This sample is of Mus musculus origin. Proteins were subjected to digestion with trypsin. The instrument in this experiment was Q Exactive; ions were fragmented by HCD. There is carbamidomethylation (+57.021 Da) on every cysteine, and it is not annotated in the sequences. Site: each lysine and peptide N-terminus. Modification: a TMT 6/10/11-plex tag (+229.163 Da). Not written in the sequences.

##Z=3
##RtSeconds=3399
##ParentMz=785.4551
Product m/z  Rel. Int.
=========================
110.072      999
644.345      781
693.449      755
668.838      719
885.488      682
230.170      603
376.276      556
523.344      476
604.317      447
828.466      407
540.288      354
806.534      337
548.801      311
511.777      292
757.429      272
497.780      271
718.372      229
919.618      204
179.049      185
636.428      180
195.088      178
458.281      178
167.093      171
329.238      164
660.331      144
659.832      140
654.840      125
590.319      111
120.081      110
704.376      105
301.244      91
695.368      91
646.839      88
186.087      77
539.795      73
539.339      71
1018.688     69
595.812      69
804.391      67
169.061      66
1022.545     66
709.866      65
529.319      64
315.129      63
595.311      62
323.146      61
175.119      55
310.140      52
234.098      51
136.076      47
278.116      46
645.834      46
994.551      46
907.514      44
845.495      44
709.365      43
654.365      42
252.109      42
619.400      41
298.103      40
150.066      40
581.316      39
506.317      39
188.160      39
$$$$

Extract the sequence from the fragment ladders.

Taking the precursor at m/z 785.4551 with its charge of 3+, we get a neutral mass of 2353.343 Da.

y ions in order from the C-terminus, measured from water plus a proton (19.018):
y1 376.276: +357.258 = K(+229.16)
y2 523.344: +147.068 = F
y3 636.428: +113.084 = L/I
y4 693.449: +57.021 = G
y5 806.534: +113.085 = L/I
y6 919.618: +113.084 = L/I
y7 1018.688: +99.070 = V
Mass difference, last y ion to MH+: 1335.66 = an open gap

Take a proton (1.007) as the start and read the b series from the N-terminus:
b1 329.238: +328.231 = V with the terminal +229.16
b2 458.281: +129.043 = E
b3 529.319: +71.038 = A
b4 644.345: +115.026 = D
b5 757.429: +113.084 = L/I
b6 828.466: +71.037 = A
b7 885.488: +57.022 = G
b8 1022.545: +137.057 = H

Joining the ladders at b 1022.545 and y 1018.688: 314.13 = maybe Q + W; order not shown

Combined: VEADLAGH(314.13 Da)VLLGLFK. These steps give only the mass of each gap. Any L could be I.

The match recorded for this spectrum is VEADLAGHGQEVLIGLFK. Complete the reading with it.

GQE accounts for the 314.13 gap (calc. 314.123).
Whole peptide: calculated 2353.341 Da, measured 2353.343.

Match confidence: confident
Annotated peaks:
  110.072 immonium H
  644.345 b4
  693.449 y4
  668.838 b11 2+
  885.488 b7
  230.170 intact tag
  376.276 y1
  523.344 y2
  604.317 b10 2+
  828.466 b6
  540.288 b9 2+
  806.534 y5
  511.777 b8 2+
  757.429 b5
  718.372 b12 2+
  919.618 y6
  636.428 y3
  195.088 internal-GH
  458.281 b2
  167.093 internal-GH-CO
  329.238 b1
  660.331 b11-NH3 2+
  659.832 b11-H2O 2+
  120.081 immonium F
  301.244 a1
  186.087 internal-GQ
  1018.688 y7
  595.812 b10-H2O 2+ M+1
  1022.545 b8
  709.866 b12-NH3 2+
  529.319 b3
  315.129 internal-GQE
  595.311 b10-H2O 2+
  323.146 internal-HGQ
  994.551 a8
  709.365 b12-H2O 2+
  252.109 internal-GHG
  619.400 y3-NH3
  506.317 y2-NH3